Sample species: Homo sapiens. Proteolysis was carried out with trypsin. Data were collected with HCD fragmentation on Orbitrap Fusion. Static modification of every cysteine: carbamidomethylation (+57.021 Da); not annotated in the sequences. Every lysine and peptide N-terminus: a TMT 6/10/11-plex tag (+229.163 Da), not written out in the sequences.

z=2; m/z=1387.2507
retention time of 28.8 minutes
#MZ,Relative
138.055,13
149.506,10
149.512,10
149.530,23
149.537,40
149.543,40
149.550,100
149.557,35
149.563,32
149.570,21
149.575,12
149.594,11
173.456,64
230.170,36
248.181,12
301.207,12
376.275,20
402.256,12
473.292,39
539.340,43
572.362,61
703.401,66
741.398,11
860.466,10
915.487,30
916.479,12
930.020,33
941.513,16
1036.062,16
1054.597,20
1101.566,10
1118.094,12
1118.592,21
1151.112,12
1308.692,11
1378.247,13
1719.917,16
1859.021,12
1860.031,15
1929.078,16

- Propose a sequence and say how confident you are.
  ATAVMPDGQFKDISLSDYK
Estimated probability: 99%

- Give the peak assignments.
  b5 (703.401); b4 (572.362); y2 (539.340); b3 (473.292); intact tag (230.170); y12++ (930.020); b7 (915.487); b17++ 13C (1118.592); y1 (376.275); y7 (1054.597); y6 (941.513); y14++ (1036.062); b12 (1719.917); y12 13C (1860.031); precursor-H2O++ (1378.247); b17++ (1118.094); y12 (1859.021); b1 (301.207); y16++ (1151.112); b2 (402.256); y4 (741.398); b12++ (860.466)

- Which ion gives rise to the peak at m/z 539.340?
  m/z 539.340 represents y2, namely the last 2 residues (YK), charge 1+.

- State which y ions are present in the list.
  y1, y2, y4, y6, y7, y12, y14 and y16.

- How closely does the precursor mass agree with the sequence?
  The mass error is -3.9 ppm, as the calculated m/z is 1387.2561.